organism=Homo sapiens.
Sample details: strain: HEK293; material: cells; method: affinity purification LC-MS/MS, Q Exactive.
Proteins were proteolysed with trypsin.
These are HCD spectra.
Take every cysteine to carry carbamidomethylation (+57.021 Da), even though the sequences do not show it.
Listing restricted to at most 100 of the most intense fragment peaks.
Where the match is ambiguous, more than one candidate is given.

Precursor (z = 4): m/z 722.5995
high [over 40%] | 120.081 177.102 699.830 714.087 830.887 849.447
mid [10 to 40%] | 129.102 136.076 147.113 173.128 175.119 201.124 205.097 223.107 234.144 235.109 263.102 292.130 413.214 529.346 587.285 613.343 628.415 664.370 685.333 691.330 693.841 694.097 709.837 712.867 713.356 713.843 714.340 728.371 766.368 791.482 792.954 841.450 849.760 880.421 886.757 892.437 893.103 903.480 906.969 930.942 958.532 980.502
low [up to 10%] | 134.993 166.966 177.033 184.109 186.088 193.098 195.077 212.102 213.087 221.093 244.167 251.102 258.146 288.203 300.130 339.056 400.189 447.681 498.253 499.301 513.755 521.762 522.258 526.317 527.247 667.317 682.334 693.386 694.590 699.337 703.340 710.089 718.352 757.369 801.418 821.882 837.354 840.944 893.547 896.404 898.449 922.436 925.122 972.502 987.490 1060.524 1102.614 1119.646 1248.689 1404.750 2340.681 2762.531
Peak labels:
- y1, 147.113
- y3, 413.214
- y11++, 709.837
- y12++, 766.368
- y13++, 830.887
- y14++, 880.421
- y14+++, 587.285
- y15++, 930.942
- y16++, 987.490
- y22+++, 892.437
- y23++++, 693.841
- b2, 212.102
- b9++, 513.755
- b18+++, 714.340
- y1-H2O, 129.102
- y2-H2O, 258.146
- y12-H2O++, 757.369
- y13-H2O++, 821.882
- y15-NH3++, 922.436
- b2-NH3, 195.077
- b8-NH3, 896.404
- a2, 184.109
- immonium F, 120.081
- y23++++ 13C, 694.097
What it could be:
- NPEGRFPDLTVELNRWDTAFDHEK with an M+1 precursor (prob. 90%)
Residues whose order the peaks leave open: E3-D8, N14-T18, A19-D21, H22-E23